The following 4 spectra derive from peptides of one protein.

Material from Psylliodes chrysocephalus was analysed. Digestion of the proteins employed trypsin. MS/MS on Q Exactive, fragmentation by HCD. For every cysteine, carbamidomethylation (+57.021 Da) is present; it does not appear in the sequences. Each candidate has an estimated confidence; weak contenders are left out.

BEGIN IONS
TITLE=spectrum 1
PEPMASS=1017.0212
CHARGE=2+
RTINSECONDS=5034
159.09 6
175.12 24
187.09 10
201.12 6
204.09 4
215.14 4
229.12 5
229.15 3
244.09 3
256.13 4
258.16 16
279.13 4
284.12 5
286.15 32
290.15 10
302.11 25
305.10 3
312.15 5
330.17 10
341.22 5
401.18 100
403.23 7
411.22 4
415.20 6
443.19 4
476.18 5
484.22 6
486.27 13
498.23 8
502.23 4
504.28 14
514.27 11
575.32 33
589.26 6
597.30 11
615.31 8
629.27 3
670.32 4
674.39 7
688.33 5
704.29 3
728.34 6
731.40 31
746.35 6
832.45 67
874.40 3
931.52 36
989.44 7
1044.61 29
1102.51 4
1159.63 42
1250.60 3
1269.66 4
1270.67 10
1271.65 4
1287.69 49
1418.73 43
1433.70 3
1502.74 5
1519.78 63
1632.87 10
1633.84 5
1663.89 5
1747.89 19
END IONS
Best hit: VWDITMQDLVTGVATLDR - very strong
Assignments:
159.09: immonium W
175.12: y_1
201.12: internal-VT
215.14: internal-IT
229.12: internal-DI
244.09: internal-QD
258.16: a_2
286.15: b_2
290.15: y_2
302.11: internal-WD
312.15: internal-DIT-H2O
330.17: internal-DIT
401.18: b_3
403.23: y_3
415.20: internal-WDI
476.18: internal-TMQD
486.27: y_4-H2O
504.28: y_4
514.27: b_4
575.32: y_5
597.30: b_5-H2O
728.34: b_6-H2O
731.40: y_7
746.35: b_6
832.45: y_8
931.52: y_9
989.44: b_8
1044.61: y_10
1159.63: y_11
1270.67: y_12-NH3
1287.69: y_12
1418.73: y_13
1502.74: y_14-NH3
1519.78: y_14
1632.87: y_15
1747.89: y_16

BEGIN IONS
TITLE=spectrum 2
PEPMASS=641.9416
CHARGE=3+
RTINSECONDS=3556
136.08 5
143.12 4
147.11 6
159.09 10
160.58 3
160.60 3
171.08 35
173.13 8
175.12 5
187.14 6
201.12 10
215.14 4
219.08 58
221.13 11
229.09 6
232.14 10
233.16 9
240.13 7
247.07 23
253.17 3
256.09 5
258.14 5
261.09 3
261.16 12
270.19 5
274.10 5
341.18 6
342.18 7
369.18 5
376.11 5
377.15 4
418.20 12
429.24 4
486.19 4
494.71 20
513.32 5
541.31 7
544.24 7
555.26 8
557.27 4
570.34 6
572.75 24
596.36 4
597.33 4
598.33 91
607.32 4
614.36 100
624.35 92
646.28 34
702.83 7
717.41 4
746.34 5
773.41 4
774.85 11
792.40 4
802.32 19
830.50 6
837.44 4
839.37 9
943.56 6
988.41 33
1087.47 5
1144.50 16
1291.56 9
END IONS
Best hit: DMEGSIFGVWCSHGEGR - very strong
Assignments:
159.09: immonium W
175.12: y_1
219.08: a_2
232.14: y_2
240.13: internal-GSI-H2O
247.07: b_2
256.09: internal-EGS-H2O
258.14: internal-GSI
274.10: internal-EGS
376.11: b_3
418.20: y_4
486.19: y_8-NH3(2+)
494.71: y_8(2+)
544.24: y_9(2+)
555.26: y_5
572.75: y_10(2+)
646.28: y_11(2+)
702.83: y_12(2+)
746.34: y_13(2+)
774.85: y_14(2+)
802.32: y_7
839.37: y_15(2+)
988.41: y_8
1087.47: y_9
1144.50: y_10
1291.56: y_11

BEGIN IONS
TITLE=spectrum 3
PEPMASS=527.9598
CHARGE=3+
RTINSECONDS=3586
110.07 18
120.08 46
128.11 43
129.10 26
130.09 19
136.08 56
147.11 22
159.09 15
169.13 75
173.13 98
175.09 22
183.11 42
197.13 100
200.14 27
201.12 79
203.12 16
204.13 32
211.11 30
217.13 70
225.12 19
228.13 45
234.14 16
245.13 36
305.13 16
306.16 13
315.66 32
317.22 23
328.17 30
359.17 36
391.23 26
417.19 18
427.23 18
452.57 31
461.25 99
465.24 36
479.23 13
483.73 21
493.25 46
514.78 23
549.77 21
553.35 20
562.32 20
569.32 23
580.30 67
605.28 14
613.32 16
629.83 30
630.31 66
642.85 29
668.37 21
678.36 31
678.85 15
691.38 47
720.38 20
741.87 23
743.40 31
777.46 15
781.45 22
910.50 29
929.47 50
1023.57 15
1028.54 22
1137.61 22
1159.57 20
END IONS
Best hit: VTPFNLELDHVLGK - very strong
Assignments:
110.07: immonium H
120.08: immonium F
129.10: y_1-H2O
130.09: y_1-NH3
147.11: y_1
173.13: a_2
183.11: b_2-H2O
201.12: b_2
204.13: y_2
317.22: y_3
359.17: internal-PFN
391.23: y_7(2+)
427.23: b_4-H2O
461.25: y_12(3+)
465.24: internal-LDHV
553.35: y_5
569.32: y_10(2+)
642.85: y_11(2+)
668.37: y_6
691.38: y_12(2+)
781.45: y_7
910.50: y_8
1023.57: y_9
1137.61: y_10
Probable co-eluting peptide: LNPVMVWIHGGGFR, charge 3, m/z 528.28; its peaks: b_2 228.13, y_5 493.25, y_6 630.31, y_7 743.40, y_8 929.47, y_9 1028.54

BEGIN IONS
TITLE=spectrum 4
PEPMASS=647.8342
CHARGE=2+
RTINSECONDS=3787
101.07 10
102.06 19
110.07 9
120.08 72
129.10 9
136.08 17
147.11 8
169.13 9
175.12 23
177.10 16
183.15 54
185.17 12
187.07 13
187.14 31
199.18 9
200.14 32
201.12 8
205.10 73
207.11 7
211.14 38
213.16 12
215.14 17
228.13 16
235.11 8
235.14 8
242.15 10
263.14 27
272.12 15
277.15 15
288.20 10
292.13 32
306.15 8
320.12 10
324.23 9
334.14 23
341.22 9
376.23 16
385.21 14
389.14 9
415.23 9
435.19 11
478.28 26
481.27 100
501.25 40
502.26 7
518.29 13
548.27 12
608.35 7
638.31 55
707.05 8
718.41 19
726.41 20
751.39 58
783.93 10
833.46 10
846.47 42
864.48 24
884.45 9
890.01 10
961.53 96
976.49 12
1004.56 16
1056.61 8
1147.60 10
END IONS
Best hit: FGEPLLCGFVR - very strong
Assignments:
102.06: immonium E
120.08: immonium F
175.12: y_1
177.10: a_2
183.15: internal-PL-CO
187.07: internal-GE
205.10: b_2
211.14: internal-PL
306.15: a_3
324.23: internal-PLL
334.14: b_3
478.28: y_4
481.27: y_8(2+)
638.31: y_5
751.39: y_6
864.48: y_7
961.53: y_8
1147.60: y_10

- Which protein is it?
  Phosphoribosylformylglycinamidine synthase (PSYICH_LOCUS4758, A0A9P0CKA6).

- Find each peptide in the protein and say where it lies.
  FGEPLLCGFVR (123-133), VTPFNLELDHVLGK (335-348), VWDITMQDLVTGVATLDR (801-818), DMEGSIFGVWCSHGEGR (922-938).

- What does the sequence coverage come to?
  The sequence coverage is 60 of 1044 residues, equal to 6%.